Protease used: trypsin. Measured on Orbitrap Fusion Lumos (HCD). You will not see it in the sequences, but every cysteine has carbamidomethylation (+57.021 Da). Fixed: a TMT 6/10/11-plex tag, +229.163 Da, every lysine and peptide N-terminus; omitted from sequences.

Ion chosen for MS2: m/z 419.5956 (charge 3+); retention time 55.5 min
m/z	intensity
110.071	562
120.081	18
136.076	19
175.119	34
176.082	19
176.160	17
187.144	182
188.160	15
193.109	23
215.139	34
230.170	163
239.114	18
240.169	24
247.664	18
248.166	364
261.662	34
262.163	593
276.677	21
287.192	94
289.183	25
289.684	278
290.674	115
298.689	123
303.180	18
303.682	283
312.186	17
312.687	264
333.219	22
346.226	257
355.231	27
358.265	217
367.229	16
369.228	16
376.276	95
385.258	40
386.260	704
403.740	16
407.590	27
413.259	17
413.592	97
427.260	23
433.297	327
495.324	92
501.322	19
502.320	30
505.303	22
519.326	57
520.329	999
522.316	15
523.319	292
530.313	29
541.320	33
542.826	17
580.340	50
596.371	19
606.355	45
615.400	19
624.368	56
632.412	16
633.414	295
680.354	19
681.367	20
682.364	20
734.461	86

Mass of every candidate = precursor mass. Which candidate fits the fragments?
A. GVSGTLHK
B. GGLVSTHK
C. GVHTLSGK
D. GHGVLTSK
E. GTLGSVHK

C. Match counts for b and y ions: 4 for A, 2 for B, 12 for C, 4 for D and 3 for E.

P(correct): 99%
Ions assigned: H immonium at 110.071 | internal TL-CO at 187.144 | internal TL at 215.139 | cleaved tag at 230.170 | internal HT at 239.114 | b3 2+ at 262.163 | b1 at 287.192 | b4-H2O 2+ at 303.682 | b4 2+ at 312.687 | a2 at 358.265 | b5 2+ at 369.228 | y1 at 376.276 | b2 at 386.260 | b6-H2O 2+ at 403.740 | precursor-H2O 3+ at 413.592 | y6-H2O 2+ at 427.260 | y2 at 433.297 | a3 at 495.324 | y3-H2O at 502.320 | y3 at 520.329 | b3 at 523.319 | a4 at 596.371 | b4-H2O at 606.355 | y4-H2O at 615.400 | b4 at 624.368 | y4 at 633.414 | y5 at 734.461